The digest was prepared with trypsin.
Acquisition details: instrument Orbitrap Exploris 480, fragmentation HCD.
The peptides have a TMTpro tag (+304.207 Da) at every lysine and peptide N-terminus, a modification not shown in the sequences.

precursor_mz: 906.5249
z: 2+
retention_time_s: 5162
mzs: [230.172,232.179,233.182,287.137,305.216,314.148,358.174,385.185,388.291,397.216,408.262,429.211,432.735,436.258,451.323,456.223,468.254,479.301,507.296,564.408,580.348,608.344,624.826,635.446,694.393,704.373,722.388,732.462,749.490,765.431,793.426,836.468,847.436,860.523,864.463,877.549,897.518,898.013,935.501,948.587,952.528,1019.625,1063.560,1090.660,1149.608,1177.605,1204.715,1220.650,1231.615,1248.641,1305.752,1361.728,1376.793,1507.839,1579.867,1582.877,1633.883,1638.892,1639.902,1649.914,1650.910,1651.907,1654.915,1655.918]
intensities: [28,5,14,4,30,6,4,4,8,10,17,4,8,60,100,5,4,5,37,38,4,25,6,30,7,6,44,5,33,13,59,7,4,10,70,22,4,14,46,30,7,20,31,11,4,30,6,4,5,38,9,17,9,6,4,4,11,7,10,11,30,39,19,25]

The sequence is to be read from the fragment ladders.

The precursor has m/z 906.5249 and charge 2+, which gives a neutral mass of 1811.035 Da.

Starting from water plus a proton (19.018), the y series reads from the C-terminus:
y1 451.323: +432.305 = K(+304.21)
y2 564.408: +113.085 = L/I
y3 635.446: +71.038 = A
y4 749.490: +114.044 = N
y5 877.549: +128.059 = Q
y6 948.587: +71.038 = A
y7 1019.625: +71.038 = A
y8 1090.660: +71.035 = A
y9 1204.715: +114.055 = N
y10 1305.752: +101.037 = T
y11 1376.793: +71.041 = A
Subtracting the last y ion from MH+: 435.25 = M with the terminal +304.21

b fragments, read from the N-terminus, starting with one proton (1.007):
b1 436.258: +435.251 = M with the terminal +304.21
b2 507.296: +71.038 = A
b3 608.344: +101.048 = T
b4 722.388: +114.044 = N
b5 793.426: +71.038 = A
b6 864.463: +71.037 = A
b7 935.501: +71.038 = A
b8 1063.560: +128.059 = Q
b9 1177.605: +114.045 = N
b10 1248.641: +71.036 = A
b11 1361.728: +113.087 = L/I
Final b -> MH+ less water: 432.30 = K(+304.21)

The peptide matched here is MATNAAAQNAIK; its mass is calculated as 1811.022 Da. The steps do not tell L from I, so the letters chosen there are not shown by the ladders.

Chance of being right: 0.99
Matched peaks: 287.137 [internal-ATN], 305.216 [cleaved tag], 314.148 [internal-AQN], 358.174 [internal-ATNA], 385.185 [internal-AAQN], 408.262 [a(1)], 436.258 [b(1)], 451.323 [y(1)], 479.301 [a(2)], 507.296 [b(2)], 564.408 [y(2)], 580.348 [a(3)], 608.344 [b(3)], 635.446 [y(3)], 694.393 [a(4)], 704.373 [b(4)-H2O], 722.388 [b(4)], 732.462 [y(4)-NH3], 749.490 [y(4)], 765.431 [a(5)], 793.426 [b(5)], 836.468 [a(6)], 847.436 [b(6)-NH3], 860.523 [y(5)-NH3], 864.463 [b(6)], 877.549 [y(5)], 897.518 [precursor-H2O²⁺], 898.013 [precursor-NH3²⁺], 935.501 [b(7)], 948.587 [y(6)], 1019.625 [y(7)], 1063.560 [b(8)], 1090.660 [y(8)], 1149.608 [a(9)], 1177.605 [b(9)], 1204.715 [y(9)], 1220.650 [a(10)], 1231.615 [b(10)-NH3], 1248.641 [b(10)], 1305.752 [y(10)], 1361.728 [b(11)], 1376.793 [y(11)]